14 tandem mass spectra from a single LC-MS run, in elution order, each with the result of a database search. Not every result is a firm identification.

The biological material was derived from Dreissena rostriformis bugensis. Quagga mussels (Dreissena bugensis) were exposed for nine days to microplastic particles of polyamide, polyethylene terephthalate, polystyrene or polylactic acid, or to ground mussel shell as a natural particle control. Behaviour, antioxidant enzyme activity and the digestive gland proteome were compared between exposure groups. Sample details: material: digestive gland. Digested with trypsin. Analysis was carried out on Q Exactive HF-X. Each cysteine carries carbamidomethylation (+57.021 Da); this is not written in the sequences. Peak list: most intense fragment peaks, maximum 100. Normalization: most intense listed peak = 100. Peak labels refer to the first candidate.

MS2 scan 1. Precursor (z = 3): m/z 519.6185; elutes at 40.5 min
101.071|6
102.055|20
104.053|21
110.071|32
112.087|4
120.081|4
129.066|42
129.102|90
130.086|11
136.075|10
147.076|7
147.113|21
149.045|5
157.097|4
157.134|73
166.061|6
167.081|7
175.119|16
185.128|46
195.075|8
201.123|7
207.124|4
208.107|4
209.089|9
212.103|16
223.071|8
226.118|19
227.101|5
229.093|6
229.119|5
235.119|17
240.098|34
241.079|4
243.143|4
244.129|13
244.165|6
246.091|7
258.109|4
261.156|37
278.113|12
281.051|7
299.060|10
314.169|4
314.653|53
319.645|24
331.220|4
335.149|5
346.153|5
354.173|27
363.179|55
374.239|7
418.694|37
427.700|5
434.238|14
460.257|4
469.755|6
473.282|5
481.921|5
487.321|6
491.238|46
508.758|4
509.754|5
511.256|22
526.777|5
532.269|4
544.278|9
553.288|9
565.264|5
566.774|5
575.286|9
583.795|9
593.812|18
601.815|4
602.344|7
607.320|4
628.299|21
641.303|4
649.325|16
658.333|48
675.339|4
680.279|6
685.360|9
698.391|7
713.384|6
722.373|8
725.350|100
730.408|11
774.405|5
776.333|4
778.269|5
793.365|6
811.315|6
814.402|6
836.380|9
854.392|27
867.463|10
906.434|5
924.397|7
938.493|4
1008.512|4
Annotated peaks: 175.119 -> y1 +R | 331.220 -> y2 +R | 460.257 -> y3 +E | 575.286 -> y4 +D | 508.758 -> y8²⁺ | 544.278 -> y9²⁺ +A | 593.812 -> y10²⁺ +V | 658.333 -> y11²⁺ +E | 722.373 -> y12²⁺ +K | 481.921 -> y12³⁺ | 649.325 -> y11-H2O²⁺ | 101.071 -> Q immonium | 102.055 -> E immonium | 112.087 -> R-NH3 immonium
Candidates, best first: {"LKEVALQAEDERR": 0.90}
Apparently also in the isolation window: EQMNNAHQDLINK, charge 3, m/z 518.91; its peaks: 147.113 -> y1 | 258.109 -> b2 | 261.156 -> y2 | 374.239 -> y3 | 487.321 -> y4 | 730.408 -> y6 | 867.463 -> y7

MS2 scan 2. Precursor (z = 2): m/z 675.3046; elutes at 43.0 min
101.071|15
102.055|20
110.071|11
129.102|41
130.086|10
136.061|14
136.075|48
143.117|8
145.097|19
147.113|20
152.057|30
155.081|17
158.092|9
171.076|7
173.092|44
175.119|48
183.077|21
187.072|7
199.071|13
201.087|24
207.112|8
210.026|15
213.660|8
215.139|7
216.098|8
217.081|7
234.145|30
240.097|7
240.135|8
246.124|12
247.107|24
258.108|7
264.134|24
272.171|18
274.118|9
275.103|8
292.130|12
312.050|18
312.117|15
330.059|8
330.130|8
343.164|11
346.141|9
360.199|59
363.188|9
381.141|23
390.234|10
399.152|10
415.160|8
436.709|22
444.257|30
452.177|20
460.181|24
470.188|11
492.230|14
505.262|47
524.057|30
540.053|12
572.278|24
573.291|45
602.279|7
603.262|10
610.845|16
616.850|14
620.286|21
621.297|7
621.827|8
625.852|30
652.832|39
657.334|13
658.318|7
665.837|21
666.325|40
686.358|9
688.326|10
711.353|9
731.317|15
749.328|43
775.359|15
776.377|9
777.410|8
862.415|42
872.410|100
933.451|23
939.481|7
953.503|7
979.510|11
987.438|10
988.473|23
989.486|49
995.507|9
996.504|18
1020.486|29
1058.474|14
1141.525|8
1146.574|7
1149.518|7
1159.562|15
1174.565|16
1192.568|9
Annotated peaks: 175.119 -> y1 +R | 444.257 -> y4 +PTA | 688.326 -> y6 +DE | 775.359 -> y7 +S | 872.410 -> y8 +P | 436.709 -> y8²⁺ | 987.438 -> y9 +D | 1058.474 -> y10 +A | 292.130 -> b2 +QY | 158.092 -> y1-NH3 | 274.118 -> b2-H2O | 275.103 -> b2-NH3 | 346.141 -> b3-NH3 | 460.181 -> b4-H2O | 101.071 -> a1 | 264.134 -> a2 | 102.055 -> E immonium | 136.075 -> Y immonium
Candidates, best first: {"QYADPSDEPTAR": 0.99}

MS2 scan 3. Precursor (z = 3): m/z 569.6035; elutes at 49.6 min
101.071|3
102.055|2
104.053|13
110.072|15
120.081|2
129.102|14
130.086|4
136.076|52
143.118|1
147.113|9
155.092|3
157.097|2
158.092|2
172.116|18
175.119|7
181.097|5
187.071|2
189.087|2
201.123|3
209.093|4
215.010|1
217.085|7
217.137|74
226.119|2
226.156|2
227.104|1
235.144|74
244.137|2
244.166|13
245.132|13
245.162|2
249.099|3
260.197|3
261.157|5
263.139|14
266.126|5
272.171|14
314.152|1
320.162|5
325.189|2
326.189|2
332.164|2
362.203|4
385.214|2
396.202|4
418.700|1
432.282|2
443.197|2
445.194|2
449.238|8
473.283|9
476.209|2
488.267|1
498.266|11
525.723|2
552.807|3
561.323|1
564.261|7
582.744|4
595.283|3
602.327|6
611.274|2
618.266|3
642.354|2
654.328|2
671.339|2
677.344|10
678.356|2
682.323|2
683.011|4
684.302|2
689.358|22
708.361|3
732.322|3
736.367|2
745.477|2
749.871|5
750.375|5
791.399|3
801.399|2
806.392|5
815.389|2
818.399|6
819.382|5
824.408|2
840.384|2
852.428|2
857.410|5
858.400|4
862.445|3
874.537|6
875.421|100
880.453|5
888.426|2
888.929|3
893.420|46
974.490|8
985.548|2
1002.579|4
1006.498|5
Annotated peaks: 147.113 -> y1 +K | 244.166 -> y2 +P | 888.426 -> y8 | 611.274 -> b5 | 682.323 -> b6 +A | 819.382 -> b7 +H | 525.723 -> b9²⁺ +CA | 582.744 -> b10²⁺ +N | 618.266 -> b11²⁺ +A | 732.322 -> b13²⁺ +ID | 129.102 -> y1-H2O | 130.086 -> y1-NH3 | 226.156 -> y2-H2O | 101.071 -> Q immonium | 102.055 -> E immonium | 110.072 -> H immonium
Candidates, best first: {"[-17.0265]-QRVDEAHCANAIDPK": 0.90}
Apparently also in the isolation window: HQETVITALK, charge 2, m/z 570.32; its peaks: 260.197 -> y2 | 266.126 -> b2 | 432.282 -> y4 | 595.283 -> b5 | 745.477 -> y7 | 880.453 -> b8 | 1002.579 -> y9

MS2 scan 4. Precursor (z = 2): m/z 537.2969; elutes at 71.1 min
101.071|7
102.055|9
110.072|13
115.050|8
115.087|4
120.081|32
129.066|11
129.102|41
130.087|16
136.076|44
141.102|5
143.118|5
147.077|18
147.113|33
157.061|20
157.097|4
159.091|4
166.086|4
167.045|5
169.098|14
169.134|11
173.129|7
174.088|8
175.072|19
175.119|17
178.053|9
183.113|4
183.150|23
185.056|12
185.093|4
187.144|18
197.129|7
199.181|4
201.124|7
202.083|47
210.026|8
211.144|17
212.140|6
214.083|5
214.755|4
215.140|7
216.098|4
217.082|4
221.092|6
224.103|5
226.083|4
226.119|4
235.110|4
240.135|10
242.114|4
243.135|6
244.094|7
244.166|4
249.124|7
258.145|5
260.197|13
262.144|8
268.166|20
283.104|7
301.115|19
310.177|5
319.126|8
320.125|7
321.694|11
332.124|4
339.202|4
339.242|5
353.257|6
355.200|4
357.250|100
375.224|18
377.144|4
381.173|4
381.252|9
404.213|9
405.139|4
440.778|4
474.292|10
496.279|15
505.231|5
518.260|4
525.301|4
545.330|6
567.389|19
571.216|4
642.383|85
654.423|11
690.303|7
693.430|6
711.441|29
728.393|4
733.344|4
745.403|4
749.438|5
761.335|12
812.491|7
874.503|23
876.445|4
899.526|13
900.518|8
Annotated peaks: 147.113 -> y1 +K | 262.144 -> y2 +D | 375.224 -> y3 +L | 474.292 -> y4 +V | 545.330 -> y5 +A | 642.383 -> y6 +P | 321.694 -> y6²⁺ | 812.491 -> y8 +GI | 899.526 -> y9 +S | 175.072 -> b2 +SS | 319.126 -> b4 +SG | 129.102 -> y1-H2O | 130.087 -> y1-NH3 | 157.061 -> b2-H2O | 244.094 -> b3-H2O | 301.115 -> b4-H2O | 147.077 -> a2 | 240.135 -> int SGI-H2O | 258.145 -> int SGI | 268.166 -> int GIP | 339.202 -> int GIPA | 355.200 -> int SGIP | 381.252 -> int IPAV | 496.279 -> int PAVLD
Candidates, best first: {"SSSGIPAVLDK": 0.99}

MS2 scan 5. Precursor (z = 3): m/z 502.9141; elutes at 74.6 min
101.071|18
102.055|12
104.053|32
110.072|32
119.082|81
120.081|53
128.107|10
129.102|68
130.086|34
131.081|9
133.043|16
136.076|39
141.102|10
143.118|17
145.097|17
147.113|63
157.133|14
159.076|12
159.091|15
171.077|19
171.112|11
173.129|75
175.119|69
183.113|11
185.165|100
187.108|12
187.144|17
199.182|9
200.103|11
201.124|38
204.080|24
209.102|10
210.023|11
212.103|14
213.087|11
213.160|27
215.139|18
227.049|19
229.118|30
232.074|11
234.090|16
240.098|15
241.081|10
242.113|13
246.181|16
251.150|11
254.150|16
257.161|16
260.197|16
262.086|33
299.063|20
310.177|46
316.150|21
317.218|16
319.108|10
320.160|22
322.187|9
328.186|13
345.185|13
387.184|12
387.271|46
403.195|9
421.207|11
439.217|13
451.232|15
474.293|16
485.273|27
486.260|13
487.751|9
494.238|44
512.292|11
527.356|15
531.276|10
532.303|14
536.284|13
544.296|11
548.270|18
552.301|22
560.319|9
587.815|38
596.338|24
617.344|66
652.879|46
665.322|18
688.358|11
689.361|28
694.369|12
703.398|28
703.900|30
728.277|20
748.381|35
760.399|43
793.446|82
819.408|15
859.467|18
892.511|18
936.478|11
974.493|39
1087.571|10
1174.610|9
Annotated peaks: 147.113 -> y1 +K | 310.177 -> y2 +Y | 439.217 -> y3 +E | 552.301 -> y4 +L | 689.361 -> y5 +H | 345.185 -> y5²⁺ | 760.399 -> y6 +A | 859.467 -> y7 +V | 974.493 -> y8 +D | 487.751 -> y8²⁺ | 1087.571 -> y9 +L | 544.296 -> y9²⁺ | 1174.610 -> y10 +S | 587.815 -> y10²⁺ | 262.086 -> b2 +TC | 129.102 -> y1-H2O | 130.086 -> y1-NH3 | 421.207 -> y3-H2O | 234.090 -> a2 | 316.150 -> int SLD | 319.108 -> int CAS | 322.187 -> int AHL | 328.186 -> int LDV | 387.184 -> int ASLD | 451.232 -> int AHLE | 102.055 -> E immonium | 110.072 -> H immonium | 133.043 -> C(cam) immonium | 136.076 -> Y immonium
Candidates, best first: {"TCASLDVAHLEYK": 0.99}

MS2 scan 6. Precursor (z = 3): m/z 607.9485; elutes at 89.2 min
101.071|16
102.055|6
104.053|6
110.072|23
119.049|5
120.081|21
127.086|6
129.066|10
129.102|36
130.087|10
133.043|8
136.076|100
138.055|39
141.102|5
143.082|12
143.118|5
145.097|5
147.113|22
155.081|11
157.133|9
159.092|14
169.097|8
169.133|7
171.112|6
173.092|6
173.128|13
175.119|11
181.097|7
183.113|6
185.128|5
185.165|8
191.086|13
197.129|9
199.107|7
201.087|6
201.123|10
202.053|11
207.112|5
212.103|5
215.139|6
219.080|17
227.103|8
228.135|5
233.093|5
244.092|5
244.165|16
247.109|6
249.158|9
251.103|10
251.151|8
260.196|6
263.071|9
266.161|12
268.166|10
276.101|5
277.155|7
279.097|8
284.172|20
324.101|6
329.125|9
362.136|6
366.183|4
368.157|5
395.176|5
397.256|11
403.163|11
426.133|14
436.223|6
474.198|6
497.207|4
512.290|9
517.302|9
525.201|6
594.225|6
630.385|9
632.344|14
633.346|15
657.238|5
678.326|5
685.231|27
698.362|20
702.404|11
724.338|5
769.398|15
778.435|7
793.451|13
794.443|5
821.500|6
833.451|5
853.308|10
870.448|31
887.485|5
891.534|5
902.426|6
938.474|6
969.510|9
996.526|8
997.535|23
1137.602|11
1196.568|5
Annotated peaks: 147.113 -> y1 +K | 284.172 -> y2 +H | 397.256 -> y3 +L | 698.362 -> y5 +WD | 769.398 -> y6 +A | 870.448 -> y7 +T | 969.510 -> y8 +V | 1137.602 -> y10 +PA | 279.097 -> b2 +YD | 426.133 -> b3 +M[+15.9949] | 525.201 -> b4 +V | 685.231 -> b5 +C | 129.102 -> y1-H2O | 130.087 -> y1-NH3 | 266.161 -> y2-H2O | 362.136 -> b3-CH4SO | 251.103 -> a2 | 497.207 -> a4 | 657.238 -> a5 | 268.166 -> int PAV | 329.125 -> int CPA | 474.198 -> int TAWD | 104.053 -> M immonium | 110.072 -> H immonium | 133.043 -> C(cam) immonium | 136.076 -> Y immonium | 159.092 -> W immonium
Candidates, best first: {"YDM[+15.9949]VCPAVTAWDLHK": 0.99}

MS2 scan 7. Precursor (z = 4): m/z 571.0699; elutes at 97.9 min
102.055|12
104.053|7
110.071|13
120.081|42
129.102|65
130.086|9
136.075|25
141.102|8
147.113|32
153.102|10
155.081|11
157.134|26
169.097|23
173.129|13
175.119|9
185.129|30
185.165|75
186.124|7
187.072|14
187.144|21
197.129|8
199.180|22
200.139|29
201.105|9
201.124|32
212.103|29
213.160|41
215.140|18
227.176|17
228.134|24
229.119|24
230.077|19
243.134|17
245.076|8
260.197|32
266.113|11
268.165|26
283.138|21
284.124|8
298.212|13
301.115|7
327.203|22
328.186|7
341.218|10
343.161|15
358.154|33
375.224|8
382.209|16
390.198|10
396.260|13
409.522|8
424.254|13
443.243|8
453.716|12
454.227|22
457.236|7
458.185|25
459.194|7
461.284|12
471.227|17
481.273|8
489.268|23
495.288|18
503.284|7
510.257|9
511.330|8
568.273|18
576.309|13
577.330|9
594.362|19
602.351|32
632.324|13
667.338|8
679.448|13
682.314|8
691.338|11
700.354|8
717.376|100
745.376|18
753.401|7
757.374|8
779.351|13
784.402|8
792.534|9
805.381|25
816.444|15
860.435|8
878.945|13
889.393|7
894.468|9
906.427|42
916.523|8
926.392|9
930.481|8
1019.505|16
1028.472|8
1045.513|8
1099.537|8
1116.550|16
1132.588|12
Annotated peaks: 147.113 -> y1 +K | 461.284 -> y4 +SAR | 576.309 -> y5 +D | 691.338 -> y6 +D | 805.381 -> y7 +N | 906.427 -> y8 +T | 453.716 -> y8²⁺ | 1019.505 -> y9 +I | 510.257 -> y9²⁺ | 1132.588 -> y10 +I | 745.376 -> y13²⁺ +PME | 878.945 -> y16²⁺ +PGI | 185.129 -> b2 +IA | 298.212 -> b3 +L | 679.448 -> b7 | 792.534 -> b8 +I | 129.102 -> y1-H2O | 130.086 -> y1-NH3 | 889.393 -> y8-NH3 | 157.134 -> a2 | 102.055 -> E immonium | 104.053 -> M immonium
Candidates, best first: {"IALVKPGIPMEIITNDDSARK": 0.99}

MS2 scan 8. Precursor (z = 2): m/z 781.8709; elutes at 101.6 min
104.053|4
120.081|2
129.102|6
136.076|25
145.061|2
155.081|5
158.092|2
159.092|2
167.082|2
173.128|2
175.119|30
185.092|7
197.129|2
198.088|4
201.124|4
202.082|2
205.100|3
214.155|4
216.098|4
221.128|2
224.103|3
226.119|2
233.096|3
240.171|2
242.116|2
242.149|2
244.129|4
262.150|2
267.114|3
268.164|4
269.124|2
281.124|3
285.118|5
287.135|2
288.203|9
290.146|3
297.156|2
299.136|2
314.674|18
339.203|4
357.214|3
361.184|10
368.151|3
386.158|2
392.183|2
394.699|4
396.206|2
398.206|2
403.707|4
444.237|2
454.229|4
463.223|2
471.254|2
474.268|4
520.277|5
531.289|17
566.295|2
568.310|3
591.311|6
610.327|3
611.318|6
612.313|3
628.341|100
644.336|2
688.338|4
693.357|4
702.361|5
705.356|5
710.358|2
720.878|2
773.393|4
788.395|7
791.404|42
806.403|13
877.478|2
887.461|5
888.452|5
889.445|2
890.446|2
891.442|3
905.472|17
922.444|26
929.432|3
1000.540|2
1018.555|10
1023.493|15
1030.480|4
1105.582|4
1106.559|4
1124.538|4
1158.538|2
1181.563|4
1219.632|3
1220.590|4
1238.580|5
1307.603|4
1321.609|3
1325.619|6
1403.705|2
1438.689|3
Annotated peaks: 175.119 -> y1 +R | 288.203 -> y2 +I | 566.295 -> y4 +YD | 929.432 -> y7 +FTD | 1030.480 -> y8 +T | 1158.538 -> y9 +Q | 1321.609 -> y10 +Y | 242.149 -> b2 +QL | 158.092 -> y1-NH3 | 214.155 -> a2 | 120.081 -> F immonium | 136.076 -> Y immonium
Candidates, best first: {"QLYQTFTDYDIR": 0.90}
Apparently also in the isolation window: KDLYANTVLSGGTTM[+15.9949]FPGIADR, charge 3, m/z 781.73; its peaks: 244.129 -> b2 | 290.146 -> y2 | 357.214 -> b3 | 361.184 -> y3 | 474.268 -> y4 | 520.277 -> b4 | 531.289 -> y5 | 591.311 -> b5 | 628.341 -> y6 | 705.356 -> b6 | 806.403 -> b7 | 905.472 -> b8 | 922.444 -> y8 | 1018.555 -> b9 | 1023.493 -> y9 | 1105.582 -> b10 | 1124.538 -> y10 | 1181.563 -> y11 | 1219.632 -> b12 | 1238.580 -> y12 | 1325.619 -> y13 | 1438.689 -> y14

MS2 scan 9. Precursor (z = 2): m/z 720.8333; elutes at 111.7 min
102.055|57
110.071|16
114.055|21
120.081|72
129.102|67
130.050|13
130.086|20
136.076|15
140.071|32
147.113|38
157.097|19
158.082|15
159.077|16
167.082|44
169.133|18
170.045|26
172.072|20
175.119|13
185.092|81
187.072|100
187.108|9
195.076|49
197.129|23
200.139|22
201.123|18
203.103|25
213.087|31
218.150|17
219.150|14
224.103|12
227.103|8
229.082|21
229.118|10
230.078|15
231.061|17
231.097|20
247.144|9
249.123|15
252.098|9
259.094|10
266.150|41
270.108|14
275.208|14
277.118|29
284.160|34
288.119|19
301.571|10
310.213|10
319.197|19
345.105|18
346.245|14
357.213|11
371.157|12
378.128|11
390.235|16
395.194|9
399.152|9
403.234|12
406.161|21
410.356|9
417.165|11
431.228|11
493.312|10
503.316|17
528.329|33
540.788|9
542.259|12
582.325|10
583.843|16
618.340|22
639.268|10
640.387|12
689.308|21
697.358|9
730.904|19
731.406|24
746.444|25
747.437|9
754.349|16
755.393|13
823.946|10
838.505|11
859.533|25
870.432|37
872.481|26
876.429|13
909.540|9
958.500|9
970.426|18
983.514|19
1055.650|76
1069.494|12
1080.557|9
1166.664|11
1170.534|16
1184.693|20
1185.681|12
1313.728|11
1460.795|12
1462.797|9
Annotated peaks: 147.113 -> y1 +K | 275.208 -> y2 +K | 346.245 -> y3 +A | 493.312 -> y4 +F | 640.387 -> y5 +F | 870.432 -> y7 +DD | 983.514 -> y8 +L | 114.055 -> b1 +[+42.0106]-A | 229.082 -> b2 +D | 129.102 -> y1-H2O | 130.086 -> y1-NH3 | 639.268 -> b11-NH3²⁺ | 120.081 -> F immonium
Candidates, best first: {"[+42.0106]-ADDNLDDFFAKK": 0.90}

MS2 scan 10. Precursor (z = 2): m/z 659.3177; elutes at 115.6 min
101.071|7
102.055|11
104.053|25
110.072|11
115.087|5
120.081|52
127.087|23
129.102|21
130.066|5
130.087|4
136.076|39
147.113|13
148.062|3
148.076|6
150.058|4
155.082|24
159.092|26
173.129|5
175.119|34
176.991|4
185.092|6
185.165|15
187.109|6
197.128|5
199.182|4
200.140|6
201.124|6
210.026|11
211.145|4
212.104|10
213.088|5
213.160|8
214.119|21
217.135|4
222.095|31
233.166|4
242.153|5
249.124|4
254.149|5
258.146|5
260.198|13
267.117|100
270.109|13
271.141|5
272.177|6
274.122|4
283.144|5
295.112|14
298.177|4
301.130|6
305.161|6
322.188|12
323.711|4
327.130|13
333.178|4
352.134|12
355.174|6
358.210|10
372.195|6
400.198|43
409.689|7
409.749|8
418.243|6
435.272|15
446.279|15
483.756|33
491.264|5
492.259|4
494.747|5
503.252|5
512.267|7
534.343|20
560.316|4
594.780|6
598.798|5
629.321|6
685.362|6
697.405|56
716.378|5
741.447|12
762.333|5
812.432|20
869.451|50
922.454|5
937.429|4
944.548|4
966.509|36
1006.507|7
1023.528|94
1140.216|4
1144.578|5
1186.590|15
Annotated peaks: 175.119 -> y1 +R | 322.188 -> y2 +F | 435.272 -> y3 +L | 534.343 -> y4 +V | 697.405 -> y5 +Y | 812.432 -> y6 +D | 869.451 -> y7 +G | 966.509 -> y8 +P | 483.756 -> y8²⁺ | 1023.528 -> y9 +G | 512.267 -> y9²⁺ | 1186.590 -> y10 +Y | 295.112 -> b2 +MY | 352.134 -> b3 +G | 305.161 -> y2-NH3 | 418.243 -> y3-NH3 | 1006.507 -> y9-NH3 | 267.117 -> a2 | 127.087 -> int GP-CO | 155.082 -> int GP | 185.165 -> int VL-CO | 212.104 -> int GPG | 213.160 -> int VL | 270.109 -> int PGD | 327.130 -> int GPGD | 104.053 -> M immonium | 120.081 -> F immonium | 136.076 -> Y immonium
Candidates, best first: {"MYGPGDYVLFR": 0.99}

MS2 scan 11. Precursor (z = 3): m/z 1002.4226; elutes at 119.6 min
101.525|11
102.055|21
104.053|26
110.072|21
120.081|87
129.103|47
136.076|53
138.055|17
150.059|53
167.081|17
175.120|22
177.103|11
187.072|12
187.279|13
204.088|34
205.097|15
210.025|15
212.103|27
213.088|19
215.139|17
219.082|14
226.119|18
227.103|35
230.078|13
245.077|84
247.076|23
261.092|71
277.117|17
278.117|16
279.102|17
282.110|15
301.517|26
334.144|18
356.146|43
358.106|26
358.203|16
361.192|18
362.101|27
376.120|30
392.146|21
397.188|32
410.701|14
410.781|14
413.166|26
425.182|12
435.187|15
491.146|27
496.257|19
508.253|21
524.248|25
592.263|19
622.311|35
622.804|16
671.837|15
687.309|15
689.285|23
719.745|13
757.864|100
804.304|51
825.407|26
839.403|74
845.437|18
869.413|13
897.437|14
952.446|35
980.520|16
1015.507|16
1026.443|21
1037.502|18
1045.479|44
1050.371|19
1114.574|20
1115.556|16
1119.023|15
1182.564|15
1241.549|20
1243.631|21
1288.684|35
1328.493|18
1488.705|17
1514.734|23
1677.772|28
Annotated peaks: 150.059 -> y1 +M | 279.102 -> y2 +E | 278.117 -> b3 +YGG | 425.182 -> b4 +F | 524.248 -> b5 +V | 1015.507 -> b9 | 508.253 -> b9²⁺ | 1114.574 -> b10 +V | 1243.631 -> b11 +E | 622.311 -> b11²⁺ | 671.837 -> b12²⁺ +V | 1514.734 -> b14 +GD | 757.864 -> b14²⁺ | 261.092 -> y2-H2O | 376.120 -> y3-H2O | 397.188 -> a4 | 496.257 -> a5 | 356.146 -> int PEE | 392.146 -> int FED | 413.166 -> int PEEG | 102.055 -> E immonium | 104.053 -> M immonium | 110.072 -> H immonium | 120.081 -> F immonium | 136.076 -> Y immonium
Candidates, best first: {"YGGFVKPEHVEVGDFPEEGFEDM[+15.9949]DEM": 0.65, "YGGFVKPEHVEVGDFP[+15.9949]EEGFEDMDEM": 0.20}

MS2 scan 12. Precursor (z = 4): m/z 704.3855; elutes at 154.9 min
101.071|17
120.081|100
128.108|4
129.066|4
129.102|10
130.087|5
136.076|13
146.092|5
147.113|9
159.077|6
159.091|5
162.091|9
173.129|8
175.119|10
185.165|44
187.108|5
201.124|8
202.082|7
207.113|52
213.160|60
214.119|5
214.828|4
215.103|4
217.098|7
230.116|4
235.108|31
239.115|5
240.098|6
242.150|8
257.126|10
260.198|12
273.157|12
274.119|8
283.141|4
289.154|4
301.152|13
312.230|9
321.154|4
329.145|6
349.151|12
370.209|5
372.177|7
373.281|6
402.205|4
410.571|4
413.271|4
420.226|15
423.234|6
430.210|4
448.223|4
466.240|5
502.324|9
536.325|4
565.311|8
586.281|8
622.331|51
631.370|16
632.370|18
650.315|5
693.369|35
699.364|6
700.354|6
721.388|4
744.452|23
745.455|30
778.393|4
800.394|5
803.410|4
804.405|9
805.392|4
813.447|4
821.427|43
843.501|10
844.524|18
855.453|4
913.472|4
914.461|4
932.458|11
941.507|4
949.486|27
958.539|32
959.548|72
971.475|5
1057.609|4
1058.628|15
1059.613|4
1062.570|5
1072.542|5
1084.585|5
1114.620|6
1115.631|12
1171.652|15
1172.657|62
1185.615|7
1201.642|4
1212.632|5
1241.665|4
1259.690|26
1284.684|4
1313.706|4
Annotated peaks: 175.119 -> y1 +R | 565.311 -> y4 +YQV | 622.331 -> y5 +G | 693.369 -> y6 +A | 821.427 -> y7 +Q | 949.486 -> y8 +Q | 1062.570 -> y9 +L | 1201.642 -> y22²⁺ | 213.160 -> b2 +VL | 312.230 -> b3 +V | 804.405 -> y7-NH3 | 932.458 -> y8-NH3 | 185.165 -> a2 | 230.116 -> int TGA | 257.126 -> int QAG | 349.151 -> int GYQ | 370.209 -> int IQQ | 423.234 -> int IATH | 448.223 -> int GYQV | 101.071 -> Q immonium | 136.076 -> Y immonium
Candidates, best first: {"VLVTGASGYIATHIIQQLQQAGYQVR": 0.90}

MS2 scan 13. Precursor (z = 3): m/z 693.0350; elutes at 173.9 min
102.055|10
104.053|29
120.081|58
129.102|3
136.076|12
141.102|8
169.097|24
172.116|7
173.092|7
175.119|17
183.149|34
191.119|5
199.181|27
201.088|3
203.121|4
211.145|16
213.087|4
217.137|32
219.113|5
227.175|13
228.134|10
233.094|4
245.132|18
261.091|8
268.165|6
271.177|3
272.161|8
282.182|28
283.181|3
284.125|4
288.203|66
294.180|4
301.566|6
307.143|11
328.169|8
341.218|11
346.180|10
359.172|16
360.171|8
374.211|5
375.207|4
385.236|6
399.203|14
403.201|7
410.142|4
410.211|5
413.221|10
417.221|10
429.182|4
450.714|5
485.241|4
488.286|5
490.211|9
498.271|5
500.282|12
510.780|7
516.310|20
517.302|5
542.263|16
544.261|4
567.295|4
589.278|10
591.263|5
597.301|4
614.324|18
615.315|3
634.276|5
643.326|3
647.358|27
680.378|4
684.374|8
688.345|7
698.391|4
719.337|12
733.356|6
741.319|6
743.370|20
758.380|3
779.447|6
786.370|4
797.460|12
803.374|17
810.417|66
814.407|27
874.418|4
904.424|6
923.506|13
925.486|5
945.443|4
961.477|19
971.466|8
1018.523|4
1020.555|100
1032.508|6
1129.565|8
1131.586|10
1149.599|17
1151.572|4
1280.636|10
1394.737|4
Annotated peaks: 175.119 -> y1 +R | 288.203 -> y2 +I | 516.310 -> y4 +VE | 647.358 -> y5 +M | 810.417 -> y6 +Y | 923.506 -> y7 +I | 1020.555 -> y8 +P | 510.780 -> y8²⁺ | 1149.599 -> y9 +E | 1280.636 -> y10 +M | 245.132 -> b2 +ML | 346.180 -> b3 +T | 417.221 -> b4 +A | 684.374 -> b7 +VPA | 797.460 -> b8 +L | 271.177 -> y2-NH3 | 1131.586 -> y9-H2O | 328.169 -> b3-H2O | 399.203 -> b4-H2O | 498.271 -> b5-H2O | 779.447 -> b8-H2O | 217.137 -> a2 | 141.102 -> int PA-CO | 169.097 -> int PA | 173.092 -> int TA | 183.149 -> int PI-CO | 211.145 -> int PI | 233.094 -> int ME-CO | 261.091 -> int ME | 268.165 -> int AVP | 272.161 -> int TAV | 282.182 -> int PAL | 413.221 -> int PALM | 542.263 -> int PALME | 733.356 -> int PIYMVE | 102.055 -> E immonium | 104.053 -> M immonium | 136.076 -> Y immonium
Candidates, best first: {"MLTAVPALMEPIYMVEIR": 0.99}

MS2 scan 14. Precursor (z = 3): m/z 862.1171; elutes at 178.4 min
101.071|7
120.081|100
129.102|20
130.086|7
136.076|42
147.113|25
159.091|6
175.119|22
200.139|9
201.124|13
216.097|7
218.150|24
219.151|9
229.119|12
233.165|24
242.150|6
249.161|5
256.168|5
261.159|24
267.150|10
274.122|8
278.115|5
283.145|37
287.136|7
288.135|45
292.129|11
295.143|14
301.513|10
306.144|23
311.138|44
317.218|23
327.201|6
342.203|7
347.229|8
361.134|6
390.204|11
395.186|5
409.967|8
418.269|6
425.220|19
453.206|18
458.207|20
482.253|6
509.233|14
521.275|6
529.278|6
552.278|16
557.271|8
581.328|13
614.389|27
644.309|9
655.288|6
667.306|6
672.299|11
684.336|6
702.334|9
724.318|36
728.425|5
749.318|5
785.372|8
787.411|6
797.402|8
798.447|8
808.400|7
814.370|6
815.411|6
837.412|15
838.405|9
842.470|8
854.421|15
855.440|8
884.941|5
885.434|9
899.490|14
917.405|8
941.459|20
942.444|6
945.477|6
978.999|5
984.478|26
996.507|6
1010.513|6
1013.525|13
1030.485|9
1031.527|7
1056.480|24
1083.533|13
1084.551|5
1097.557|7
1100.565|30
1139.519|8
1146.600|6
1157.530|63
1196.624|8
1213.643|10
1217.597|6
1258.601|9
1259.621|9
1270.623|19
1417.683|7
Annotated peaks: 147.113 -> y1 +K | 218.150 -> y2 +A | 317.218 -> y3 +V | 614.389 -> y6 +PTV | 728.425 -> y7 +N | 842.470 -> y8 +N | 899.490 -> y9 +G | 1013.525 -> y10 +N | 1100.565 -> y11 +S | 1213.643 -> y12 +L | 311.138 -> b2 +FY | 458.207 -> b3 +F | 557.271 -> b4 +V | 644.309 -> b5 +S | 917.405 -> b8 +SAD | 1030.485 -> b9 +L | 1258.601 -> b11 +LD | 129.102 -> y1-H2O | 130.086 -> y1-NH3 | 200.139 -> y2-H2O | 201.124 -> y2-NH3 | 996.507 -> y10-NH3 | 1083.533 -> y11-NH3 | 1196.624 -> y12-NH3 | 283.145 -> a2 | 529.278 -> a4 | 342.203 -> int DLL | 361.134 -> int SSAD | 120.081 -> F immonium | 136.076 -> Y immonium | 219.151 -> y2+i
Candidates, best first: {"FYFVSSADLLDILSNGNNPTVVAK": 0.99}